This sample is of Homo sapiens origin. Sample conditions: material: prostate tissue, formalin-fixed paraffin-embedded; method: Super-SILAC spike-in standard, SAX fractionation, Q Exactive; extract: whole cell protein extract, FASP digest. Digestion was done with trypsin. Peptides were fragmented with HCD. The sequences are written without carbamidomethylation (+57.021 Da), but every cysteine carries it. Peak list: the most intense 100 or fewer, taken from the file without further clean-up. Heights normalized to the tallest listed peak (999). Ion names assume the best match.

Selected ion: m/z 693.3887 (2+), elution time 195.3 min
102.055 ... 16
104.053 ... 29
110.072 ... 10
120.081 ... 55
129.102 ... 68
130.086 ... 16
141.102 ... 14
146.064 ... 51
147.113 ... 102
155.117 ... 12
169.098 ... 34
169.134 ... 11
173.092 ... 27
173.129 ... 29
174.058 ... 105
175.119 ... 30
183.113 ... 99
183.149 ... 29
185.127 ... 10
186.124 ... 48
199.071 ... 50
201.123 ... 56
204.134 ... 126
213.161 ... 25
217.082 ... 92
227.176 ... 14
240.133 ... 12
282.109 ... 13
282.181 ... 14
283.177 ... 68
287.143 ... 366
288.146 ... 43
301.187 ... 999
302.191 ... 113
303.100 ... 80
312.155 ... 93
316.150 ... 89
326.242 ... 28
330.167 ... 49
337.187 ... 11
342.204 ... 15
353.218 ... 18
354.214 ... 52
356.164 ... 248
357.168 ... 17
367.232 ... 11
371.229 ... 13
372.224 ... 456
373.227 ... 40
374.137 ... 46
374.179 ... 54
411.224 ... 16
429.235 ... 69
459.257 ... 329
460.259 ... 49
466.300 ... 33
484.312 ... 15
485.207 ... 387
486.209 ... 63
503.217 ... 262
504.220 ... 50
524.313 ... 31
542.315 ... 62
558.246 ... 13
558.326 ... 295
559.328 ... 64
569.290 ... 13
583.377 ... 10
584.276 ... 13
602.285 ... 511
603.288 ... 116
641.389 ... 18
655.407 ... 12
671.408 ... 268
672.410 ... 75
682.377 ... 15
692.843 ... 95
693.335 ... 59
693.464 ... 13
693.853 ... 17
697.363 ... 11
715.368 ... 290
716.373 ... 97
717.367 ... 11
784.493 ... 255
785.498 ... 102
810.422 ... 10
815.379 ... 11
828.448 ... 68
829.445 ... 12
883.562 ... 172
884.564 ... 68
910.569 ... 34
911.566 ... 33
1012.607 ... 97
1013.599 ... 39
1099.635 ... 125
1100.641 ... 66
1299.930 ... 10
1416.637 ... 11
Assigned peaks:
147.113 → y1 +K
204.134 → y2 +G
301.187 → y3 +P
372.224 → y4 +A
459.257 → y5 +S
558.326 → y6 +V
671.408 → y7 +L
784.493 → y8 +L
883.562 → y9 +V
1012.607 → y10 +E
1099.635 → y11 +S
174.058 → b1 +(ac)-M
287.143 → b2 +L
374.179 → b3 +S
503.217 → b4 +E
602.285 → b5 +V
715.368 → b6 +L
828.448 → b7 +L
129.102 → y1-H2O
130.086 → y1-NH3
186.124 → y2-H2O
283.177 → y3-H2O
354.214 → y4-H2O
356.164 → b3-H2O
485.207 → b4-H2O
584.276 → b5-H2O
697.363 → b6-H2O
146.064 → a1
141.102 → int(AP-CO)
169.098 → int(AP)
173.129 → int(LS-CO)
183.113 → int(LS-H2O)
199.071 → int(SE-H2O)
201.123 → int(LS)
213.161 → int(VL)
217.082 → int(SE)
227.176 → int(LL)
312.155 → int(LSE-H2O)
316.150 → int(SEV)
326.242 → int(VLL)
330.167 → int(LSE)
342.204 → int(EVL)
371.229 → int(LVSA)
429.235 → int(LSEV)
102.055 → E immonium
104.053 → M immonium
288.146 → b2 iso1
302.191 → y3 iso1
357.168 → b3-H2O iso1
373.227 → y4 iso1
460.259 → y5 iso1
486.209 → b4-H2O iso1
504.220 → b4 iso1
559.328 → y6 iso1
603.288 → b5 iso1
672.410 → y7 iso1
716.373 → b6 iso1
785.498 → y8 iso1
829.445 → b7 iso1
884.564 → y9 iso1
1100.641 → y11 iso1
Sequence: (ac)-MLSEVLLVSAPGK (99%)
Modifications: acetylation on the N-terminus
Elemental formula: C62H108N14O19S
Calculated monoisotopic mass: 1384.7636 Da
Error: -0.5 ppm
Intensity explained: 89%
Cleavages seen: 12 of 12
Protein match: Mevalonate kinase (MVK, Q03426)
Species: Homo sapiens
Order not fixed by the main ion series: none